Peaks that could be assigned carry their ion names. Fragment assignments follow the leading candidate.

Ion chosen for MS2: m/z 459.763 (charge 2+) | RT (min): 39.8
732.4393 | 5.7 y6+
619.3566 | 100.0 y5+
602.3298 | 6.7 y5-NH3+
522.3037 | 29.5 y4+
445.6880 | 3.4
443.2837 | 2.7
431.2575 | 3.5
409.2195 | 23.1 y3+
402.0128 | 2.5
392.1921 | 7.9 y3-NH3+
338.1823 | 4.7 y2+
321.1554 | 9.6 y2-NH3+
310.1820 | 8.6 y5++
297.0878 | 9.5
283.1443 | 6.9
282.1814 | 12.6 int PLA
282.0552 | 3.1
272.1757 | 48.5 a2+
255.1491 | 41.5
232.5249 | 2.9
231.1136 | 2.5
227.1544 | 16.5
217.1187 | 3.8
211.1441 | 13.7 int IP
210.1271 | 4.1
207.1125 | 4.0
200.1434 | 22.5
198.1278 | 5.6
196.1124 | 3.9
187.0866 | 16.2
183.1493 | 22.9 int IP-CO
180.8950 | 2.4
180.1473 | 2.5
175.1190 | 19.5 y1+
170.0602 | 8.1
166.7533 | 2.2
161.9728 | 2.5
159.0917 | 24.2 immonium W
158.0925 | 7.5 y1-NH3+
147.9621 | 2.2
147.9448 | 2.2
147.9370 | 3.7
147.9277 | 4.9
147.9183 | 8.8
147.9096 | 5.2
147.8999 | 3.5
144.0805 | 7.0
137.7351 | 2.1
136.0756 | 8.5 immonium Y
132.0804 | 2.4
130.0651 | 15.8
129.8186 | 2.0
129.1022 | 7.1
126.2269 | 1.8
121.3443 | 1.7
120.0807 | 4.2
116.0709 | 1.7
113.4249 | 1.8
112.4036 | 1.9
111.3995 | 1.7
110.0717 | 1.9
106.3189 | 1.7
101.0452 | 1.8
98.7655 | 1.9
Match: WIPLAYR (prob. 0.50); or WLPLAYR (prob. 0.50)
The sequence fits with Ile and with Leu.

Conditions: The proteins were cleaved with trypsin. Precursors were fragmented using HCD; instrument: Orbitrap Fusion.